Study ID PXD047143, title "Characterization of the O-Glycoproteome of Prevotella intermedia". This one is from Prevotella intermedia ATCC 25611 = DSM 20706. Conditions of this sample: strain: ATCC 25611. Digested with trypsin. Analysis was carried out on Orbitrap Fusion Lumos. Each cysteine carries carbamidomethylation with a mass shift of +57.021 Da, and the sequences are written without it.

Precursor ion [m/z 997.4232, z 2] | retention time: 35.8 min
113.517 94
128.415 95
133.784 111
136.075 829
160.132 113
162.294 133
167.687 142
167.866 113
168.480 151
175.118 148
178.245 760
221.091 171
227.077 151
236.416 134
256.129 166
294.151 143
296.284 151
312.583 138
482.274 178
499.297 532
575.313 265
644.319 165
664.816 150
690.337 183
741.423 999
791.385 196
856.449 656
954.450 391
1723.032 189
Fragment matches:
136.075 imm. Y
954.450 y9+
575.313 y6+
791.385 y8+
690.337 y7+
221.091 b2+
Proposed peptides:
#1 YGYYDSYQYTDASGNVK	very likely, 90%
Mods: none | Elemental formula: C90H120N20O32 | Mass error: -3.0 ppm | Bonds covered: 5 of 16 | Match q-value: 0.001 | Stretches of unproven order: Y1-G2, Y3-Q8, A12-K17